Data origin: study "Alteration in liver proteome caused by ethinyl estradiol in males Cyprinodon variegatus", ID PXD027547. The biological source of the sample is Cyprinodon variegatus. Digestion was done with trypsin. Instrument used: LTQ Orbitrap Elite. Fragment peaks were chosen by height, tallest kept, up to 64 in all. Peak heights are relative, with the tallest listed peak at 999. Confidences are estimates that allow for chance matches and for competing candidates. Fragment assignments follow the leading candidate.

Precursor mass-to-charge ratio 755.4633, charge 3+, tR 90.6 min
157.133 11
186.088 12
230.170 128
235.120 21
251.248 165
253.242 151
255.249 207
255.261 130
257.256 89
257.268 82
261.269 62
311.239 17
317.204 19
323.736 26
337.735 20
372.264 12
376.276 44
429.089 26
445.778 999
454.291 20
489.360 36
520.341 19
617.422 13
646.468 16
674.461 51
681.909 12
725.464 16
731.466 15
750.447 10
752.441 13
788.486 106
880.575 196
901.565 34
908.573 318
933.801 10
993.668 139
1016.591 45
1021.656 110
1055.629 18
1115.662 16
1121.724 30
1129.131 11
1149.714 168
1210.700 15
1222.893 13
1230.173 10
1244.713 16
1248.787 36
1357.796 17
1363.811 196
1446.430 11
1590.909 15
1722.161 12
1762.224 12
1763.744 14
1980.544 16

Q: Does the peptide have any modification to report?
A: Yes. The peptide carries the following: a TMT 6/10/11-plex tag on the N-terminus, a TMT 6/10/11-plex tag on K2 and a TMT 6/10/11-plex tag on K15.

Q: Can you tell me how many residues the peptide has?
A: 15 residues long.

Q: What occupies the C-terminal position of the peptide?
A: The residue is lysine (K).

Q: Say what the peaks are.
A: 186.088 -> internal GQ, 230.170 -> whole tag, 235.120 -> internal PH, 317.204 -> b1+, 337.735 -> b2++, 376.276 -> y1+, 489.360 -> y2+, 617.422 -> y3+, 646.468 -> a2+, 674.461 -> b2+, 731.466 -> y5+, 788.486 -> y6+, 880.575 -> a4+, 901.565 -> y7+, 908.573 -> b4+, 993.668 -> a5+, 1016.591 -> y8+, 1021.656 -> b5+, 1115.662 -> y9+, 1121.724 -> a6+, 1149.714 -> b6+, 1248.787 -> b7+, 1363.811 -> b8+

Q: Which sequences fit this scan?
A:
#1 (tmt)-SK(tmt)PHIQVDIGGGQIK(tmt) (almost certain)

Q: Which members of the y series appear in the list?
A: y1, y2, y3, y5, y6, y7, y8 and y9.